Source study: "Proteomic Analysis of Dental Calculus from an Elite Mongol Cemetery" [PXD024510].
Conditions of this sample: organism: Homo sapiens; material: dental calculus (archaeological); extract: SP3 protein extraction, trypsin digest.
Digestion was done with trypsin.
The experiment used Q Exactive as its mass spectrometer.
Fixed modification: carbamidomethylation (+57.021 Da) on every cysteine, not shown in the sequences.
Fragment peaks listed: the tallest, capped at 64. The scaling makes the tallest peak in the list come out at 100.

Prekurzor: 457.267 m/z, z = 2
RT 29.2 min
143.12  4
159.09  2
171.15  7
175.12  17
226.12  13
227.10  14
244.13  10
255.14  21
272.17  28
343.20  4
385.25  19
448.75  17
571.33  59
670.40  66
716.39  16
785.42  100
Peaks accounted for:
ion	m/z
y1 +R	175.12
y2 +P	272.17
y3 +L	385.25
y4 +W	571.33
y5 +V	670.40
y6 +D	785.42
b2 +KD	244.13
b3 +V	343.20
y2-17	255.14
b2-18	226.12
b2-17	227.10
precursor-17(2+)	448.75
imm W	159.09
Peptide call: KDVWLPR
Match confidence: confident
Intensity explained: 93%
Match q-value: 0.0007
Observed mass: 912.519 Da
Residues whose order the peaks leave open: none